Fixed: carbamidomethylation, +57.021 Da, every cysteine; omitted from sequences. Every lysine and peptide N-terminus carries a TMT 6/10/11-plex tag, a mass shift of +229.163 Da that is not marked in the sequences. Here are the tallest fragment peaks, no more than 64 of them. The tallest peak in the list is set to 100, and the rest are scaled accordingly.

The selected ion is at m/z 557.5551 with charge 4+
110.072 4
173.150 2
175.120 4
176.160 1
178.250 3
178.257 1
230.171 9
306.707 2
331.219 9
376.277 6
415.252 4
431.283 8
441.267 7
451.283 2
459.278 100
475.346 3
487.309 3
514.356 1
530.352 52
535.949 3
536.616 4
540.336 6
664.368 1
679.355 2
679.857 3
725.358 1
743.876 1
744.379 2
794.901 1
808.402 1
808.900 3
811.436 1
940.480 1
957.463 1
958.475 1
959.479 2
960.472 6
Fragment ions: 376.277 y1+ | 475.346 y2+ | 306.707 y3++ | 451.283 b5++ | 679.355 b9++ | 743.876 b10++ | 808.402 b11++ | 459.278 a3+ | 110.072 imm H | 230.171 cleaved tag | 744.379 b10++ isotope
Best candidate: AGEGKPDEDEEHVK
Confidence: 90%
PTMs: only the fixed ones; Calculated mass: 2226.1737 Da; Precursor error: +7.9 ppm; Intensity explained: 50%; Protein: Transcriptional regulator, AbrB family (Dhaf_0133, B8FZB9); Protein positions: 116-129; Species: Desulfitobacterium hafniense; Residues the ladder does not order: A1-K5, P6-D9

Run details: In terms of species, the sample is from Desulfitobacterium hafniense DCB-2. Recorded for this sample: strain: DCB-2; material: cells; extract: OFF-Gel peptide fraction; fraction: 02. Digestion of the proteins employed trypsin. Instrument = Orbitrap Fusion Lumos; fragmentation = HCD.